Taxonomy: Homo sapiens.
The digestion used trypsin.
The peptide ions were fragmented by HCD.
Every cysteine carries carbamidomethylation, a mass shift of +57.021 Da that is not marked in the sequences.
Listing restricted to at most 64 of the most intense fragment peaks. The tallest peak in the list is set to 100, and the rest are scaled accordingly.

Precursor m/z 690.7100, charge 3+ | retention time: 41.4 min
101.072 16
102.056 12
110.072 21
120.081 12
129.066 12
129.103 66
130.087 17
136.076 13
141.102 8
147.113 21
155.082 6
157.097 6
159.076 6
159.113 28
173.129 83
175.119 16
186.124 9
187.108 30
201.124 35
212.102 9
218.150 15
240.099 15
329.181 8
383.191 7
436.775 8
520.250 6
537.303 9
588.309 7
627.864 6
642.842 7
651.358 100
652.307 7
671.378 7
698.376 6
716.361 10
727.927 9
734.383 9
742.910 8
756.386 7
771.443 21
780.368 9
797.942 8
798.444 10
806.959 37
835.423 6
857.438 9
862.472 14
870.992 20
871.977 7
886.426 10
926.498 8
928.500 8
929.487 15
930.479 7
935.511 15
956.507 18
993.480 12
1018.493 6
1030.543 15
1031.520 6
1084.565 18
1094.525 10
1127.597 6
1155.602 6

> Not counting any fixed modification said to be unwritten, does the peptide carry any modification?
None.

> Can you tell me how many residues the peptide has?
The peptide has 19 residues.

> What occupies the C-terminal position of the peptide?
The residue is lysine (K).

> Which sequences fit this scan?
{"SLEQASLSPLGDRRPSTKK": "very likely, 90%"}

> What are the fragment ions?
- Q immonium, 101.072
- E immonium, 102.056
- y1-H2O, 129.103
- y1-NH3, 130.087
- y1, 147.113
- a2, 173.129
- b2, 201.124
- internal-PLGD, 383.191
- y7++, 436.775
- y11++, 627.864
- y12++, 671.378
- y13++, 727.927
- y14++, 771.443
- y15-NH3++, 798.444
- y15++, 806.959
- y16-NH3++, 862.472
- y16++, 870.992
- y17-H2O++, 926.498
- y17++, 935.511

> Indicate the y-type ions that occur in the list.
y1, y7, y11, y12, y13, y14, y15, y16 and y17.

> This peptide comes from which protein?
Interactor protein for cytohesin exchange factors 1 (IPCEF1, Q8WWN9), residues 319 to 337; number of other genes with the same peptide: 1.

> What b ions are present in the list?
b2.